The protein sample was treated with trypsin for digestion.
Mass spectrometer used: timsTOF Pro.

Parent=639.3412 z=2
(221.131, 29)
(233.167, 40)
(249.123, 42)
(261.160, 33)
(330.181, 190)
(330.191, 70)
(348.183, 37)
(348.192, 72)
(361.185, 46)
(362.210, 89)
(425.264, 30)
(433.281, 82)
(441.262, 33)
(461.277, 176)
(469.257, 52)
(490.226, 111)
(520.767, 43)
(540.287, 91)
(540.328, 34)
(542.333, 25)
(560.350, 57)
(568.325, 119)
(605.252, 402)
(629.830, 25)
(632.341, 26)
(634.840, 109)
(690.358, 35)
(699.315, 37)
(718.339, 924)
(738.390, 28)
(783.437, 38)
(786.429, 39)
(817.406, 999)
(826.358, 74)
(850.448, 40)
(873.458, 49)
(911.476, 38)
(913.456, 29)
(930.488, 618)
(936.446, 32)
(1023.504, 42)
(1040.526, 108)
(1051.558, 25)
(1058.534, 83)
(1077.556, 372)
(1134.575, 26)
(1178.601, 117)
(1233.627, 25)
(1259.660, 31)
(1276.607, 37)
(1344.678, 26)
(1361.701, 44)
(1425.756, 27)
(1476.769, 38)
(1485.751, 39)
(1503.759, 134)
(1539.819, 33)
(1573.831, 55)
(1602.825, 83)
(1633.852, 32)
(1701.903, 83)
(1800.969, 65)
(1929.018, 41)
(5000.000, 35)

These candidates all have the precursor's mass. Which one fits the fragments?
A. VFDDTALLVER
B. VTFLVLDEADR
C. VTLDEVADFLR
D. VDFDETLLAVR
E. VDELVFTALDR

Result: B, VTFLVLDEADR. Tally of matched b and y ions: 1 for A, 11 for B, 2 for C, 1 for D and 1 for E.

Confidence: 99%
Fragment ions: 221.131 [int TF-28] | 233.167 [int FL-28] | 249.123 [int TF] | 261.160 [int FL] | 330.181 [b3-18] | 348.192 [b3] | 361.185 [y3] | 362.210 [int TFL] | 433.281 [a4] | 461.277 [b4] | 490.226 [y4] | 542.333 [b5-18] | 560.350 [b5] | 605.252 [y5] | 718.339 [y6] | 817.406 [y7] | 913.456 [y8-17] | 930.488 [y8] | 1077.556 [y9] | 1178.601 [y10]